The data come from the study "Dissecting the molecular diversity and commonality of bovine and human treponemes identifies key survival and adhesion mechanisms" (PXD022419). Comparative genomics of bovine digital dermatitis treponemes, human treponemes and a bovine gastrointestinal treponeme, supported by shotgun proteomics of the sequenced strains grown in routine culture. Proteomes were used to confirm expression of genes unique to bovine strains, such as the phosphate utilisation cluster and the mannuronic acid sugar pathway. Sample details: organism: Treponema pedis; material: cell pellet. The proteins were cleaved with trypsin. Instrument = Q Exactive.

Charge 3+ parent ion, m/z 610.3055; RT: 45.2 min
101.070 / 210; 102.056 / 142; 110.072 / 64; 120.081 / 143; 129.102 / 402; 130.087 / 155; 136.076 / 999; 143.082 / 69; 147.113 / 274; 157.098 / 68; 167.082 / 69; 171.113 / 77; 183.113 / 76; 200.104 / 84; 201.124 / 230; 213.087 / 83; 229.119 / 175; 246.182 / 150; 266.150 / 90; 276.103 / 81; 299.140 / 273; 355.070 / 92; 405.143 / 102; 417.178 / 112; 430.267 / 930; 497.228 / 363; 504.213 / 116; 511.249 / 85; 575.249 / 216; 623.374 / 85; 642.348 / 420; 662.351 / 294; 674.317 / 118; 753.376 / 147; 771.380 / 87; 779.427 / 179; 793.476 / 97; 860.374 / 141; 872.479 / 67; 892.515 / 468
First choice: AGM(+15.99)EVAVIDGVEPDPSVK, probability 0.99
Theoretical neutral mass: 1827.8924 Da
Precursor mass error: +1.2 ppm
Matched intensity: 45%
Protein: Iron-containing alcohol dehydrogenase (TPE_0336, S5ZJU8)
Protein positions: 55-72
Precursor neutral mass: 1827.895 Da
Fragment matches: 101.070 [a_2]; 102.056 [immonium E]; 129.102 [y_1-18]; 130.087 [y_1-17]; 147.113 [y_1]; 246.182 [y_2]; 276.103 [b_3]; 405.143 [b_4]; 430.267 [y_4]; 504.213 [b_5]; 511.249 [b_6-64]; 575.249 [b_6]; 642.348 [y_6]; 674.317 [b_7]; 753.376 [y_7-18]; 771.380 [y_7]